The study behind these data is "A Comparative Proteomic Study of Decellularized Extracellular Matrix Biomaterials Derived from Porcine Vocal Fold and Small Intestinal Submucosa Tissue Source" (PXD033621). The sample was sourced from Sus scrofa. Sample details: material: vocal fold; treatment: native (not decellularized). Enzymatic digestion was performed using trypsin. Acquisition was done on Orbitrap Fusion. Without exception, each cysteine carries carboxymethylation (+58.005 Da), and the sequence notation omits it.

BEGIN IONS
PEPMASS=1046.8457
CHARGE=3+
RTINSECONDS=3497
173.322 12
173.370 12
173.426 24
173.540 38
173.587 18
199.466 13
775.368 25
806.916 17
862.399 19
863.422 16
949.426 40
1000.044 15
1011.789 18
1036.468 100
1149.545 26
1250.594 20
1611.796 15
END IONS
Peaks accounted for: 775.37 y8, 862.40 y9, 949.43 y10, 1036.47 y11, 1149.55 y12, 1250.59 y13, 1611.80 b17-H2O
ID: LTGFATGGNVTHSATITASTTISSSGSSNGPTR (60%); none of these (40%)
Measured neutral mass: 3137.515 Da